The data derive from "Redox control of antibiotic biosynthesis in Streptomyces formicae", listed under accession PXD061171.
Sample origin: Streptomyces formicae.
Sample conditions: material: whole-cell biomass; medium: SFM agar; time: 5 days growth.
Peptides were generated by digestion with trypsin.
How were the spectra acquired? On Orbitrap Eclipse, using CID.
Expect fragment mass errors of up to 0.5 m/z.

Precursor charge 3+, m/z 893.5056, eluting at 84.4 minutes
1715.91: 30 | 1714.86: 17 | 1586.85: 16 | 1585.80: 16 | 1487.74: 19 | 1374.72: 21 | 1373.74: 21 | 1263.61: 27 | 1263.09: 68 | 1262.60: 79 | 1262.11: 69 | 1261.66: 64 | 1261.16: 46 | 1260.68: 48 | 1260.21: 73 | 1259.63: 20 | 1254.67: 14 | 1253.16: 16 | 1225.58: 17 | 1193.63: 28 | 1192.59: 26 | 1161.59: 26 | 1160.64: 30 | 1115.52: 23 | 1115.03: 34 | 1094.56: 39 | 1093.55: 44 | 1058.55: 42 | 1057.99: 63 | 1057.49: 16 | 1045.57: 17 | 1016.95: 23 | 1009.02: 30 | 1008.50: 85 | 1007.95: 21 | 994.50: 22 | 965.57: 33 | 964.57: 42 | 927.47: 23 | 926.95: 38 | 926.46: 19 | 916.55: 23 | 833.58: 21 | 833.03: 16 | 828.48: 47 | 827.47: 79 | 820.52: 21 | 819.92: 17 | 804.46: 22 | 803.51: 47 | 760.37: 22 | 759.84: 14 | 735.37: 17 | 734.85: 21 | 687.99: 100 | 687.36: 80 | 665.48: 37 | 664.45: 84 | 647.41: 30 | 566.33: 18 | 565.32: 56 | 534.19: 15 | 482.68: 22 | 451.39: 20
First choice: [+304.2071]-TQIGVLEDNVLVEHYVNK[+304.2071] (prob. 99%)
Elemental formula: C108[13C]14H198N26[15N]4O36; Precursor mass error: +0.5 ppm; Intensity explained: 53%; Residues the ladder does not order: T1-Q2, G4-V5, N9-V10
Matched peaks: b15²⁺ 1008.50; y3 664.45; b10²⁺ 687.36; y4 827.47; b16²⁺ 1057.99; y2 565.32; y4 iso1 828.48; b5 803.51; y6 1093.55; y5 964.57; y6 iso1 1094.56; b14²⁺ 926.95; y3 iso1 665.48; b17²⁺ 1115.03; y5 iso1 965.57; b3 647.41; b8 1160.64; b8 iso1 1161.59; y7 1192.59; y15²⁺ 1016.95; b6 916.55; y10²⁺ 760.37; b5 iso1 804.46; b11-H2O²⁺ 734.85; b10 iso1 1374.72; b10 1373.74; y1 451.39; y2 iso1 566.33; b13 1714.86; b7 1045.57; b12 1585.80; b12 iso1 1586.85; b2 534.19